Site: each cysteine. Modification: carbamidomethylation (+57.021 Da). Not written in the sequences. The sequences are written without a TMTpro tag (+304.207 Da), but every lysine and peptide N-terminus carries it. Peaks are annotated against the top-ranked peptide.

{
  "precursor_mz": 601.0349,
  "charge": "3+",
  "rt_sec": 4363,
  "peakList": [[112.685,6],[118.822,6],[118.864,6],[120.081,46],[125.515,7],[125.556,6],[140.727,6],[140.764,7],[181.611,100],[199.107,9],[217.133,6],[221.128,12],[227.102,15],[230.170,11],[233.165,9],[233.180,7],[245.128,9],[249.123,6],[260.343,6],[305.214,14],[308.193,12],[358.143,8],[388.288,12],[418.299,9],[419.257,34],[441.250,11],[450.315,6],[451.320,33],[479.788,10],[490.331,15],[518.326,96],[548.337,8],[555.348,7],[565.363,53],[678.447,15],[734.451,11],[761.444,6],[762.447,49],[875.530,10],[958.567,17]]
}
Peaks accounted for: {"451.32": "y1", "565.36": "y2", "678.45": "y3", "419.26": "b1", "518.33": "b2", "762.45": "b4", "875.53": "b5", "548.34": "y2-NH3", "958.57": "b6-H2O", "490.33": "a2", "734.45": "a4", "217.13": "int PF-CO", "221.13": "int TF-CO", "245.13": "int PF", "249.12": "int TF", "120.08": "immonium F", "305.21": "tag ion"}
Rank 1: NVPFLTFINK, confident
Formula: C74[13C]14H139N15[15N]4O20 | Monoisotopic mass: 1800.0795 Da | Cleavages seen: 7 of 9 | Protein: Elongation factor G, mitochondrial (GFM1, Q96RP9) | Position in protein: 166-175 | Order not fixed by the main ion series: P3-F4, T6-F7

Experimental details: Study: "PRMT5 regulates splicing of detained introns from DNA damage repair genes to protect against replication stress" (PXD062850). The sample derives from Homo sapiens. Sample conditions: material: Merkel cell carcinoma cells. Protease for the digest: trypsin. Data were collected with HCD fragmentation on Orbitrap Eclipse.